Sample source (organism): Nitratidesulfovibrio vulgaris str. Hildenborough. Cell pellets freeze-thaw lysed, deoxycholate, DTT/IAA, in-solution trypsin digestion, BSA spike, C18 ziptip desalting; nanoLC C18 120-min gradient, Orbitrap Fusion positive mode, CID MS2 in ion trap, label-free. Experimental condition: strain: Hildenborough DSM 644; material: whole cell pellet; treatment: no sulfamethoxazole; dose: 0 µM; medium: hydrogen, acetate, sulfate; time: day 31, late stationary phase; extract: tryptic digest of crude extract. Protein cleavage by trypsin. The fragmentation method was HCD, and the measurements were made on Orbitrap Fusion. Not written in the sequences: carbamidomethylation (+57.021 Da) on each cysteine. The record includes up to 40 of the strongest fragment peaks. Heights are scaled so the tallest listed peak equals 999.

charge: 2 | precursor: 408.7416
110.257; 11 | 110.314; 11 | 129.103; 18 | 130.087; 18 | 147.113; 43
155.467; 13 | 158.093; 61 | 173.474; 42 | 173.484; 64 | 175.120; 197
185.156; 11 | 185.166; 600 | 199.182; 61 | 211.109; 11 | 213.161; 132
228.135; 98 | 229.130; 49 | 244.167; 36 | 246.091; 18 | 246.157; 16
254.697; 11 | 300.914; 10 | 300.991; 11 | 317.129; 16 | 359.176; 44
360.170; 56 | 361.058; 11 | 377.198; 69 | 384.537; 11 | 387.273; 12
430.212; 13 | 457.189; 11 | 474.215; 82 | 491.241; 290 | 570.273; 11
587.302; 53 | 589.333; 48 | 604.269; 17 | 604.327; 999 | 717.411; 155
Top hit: VILNMAR
Match confidence: 0.99
Elemental formula: C35H65N11O9S | Calculated monoisotopic mass: 815.4687 Da | Mass error: -0.1 ppm | Intensity explained: 86% | Cleavages seen: 6 of 6 | Precursor neutral mass: 815.469 Da | Order taken from the database: none
Ion assignments: 158.09 y1-NH3, 175.12 y1, 185.17 a2, 213.16 b2, 228.14 LN internal, 229.13 y2-NH3, 246.09 NM internal, 246.16 y2, 317.13 NMA internal, 359.18 LNM internal, 360.17 y3-NH3, 377.20 y3, 430.21 LNMA internal, 474.22 y4-NH3, 491.24 y4, 587.30 y5-NH3, 604.33 y5, 717.41 y6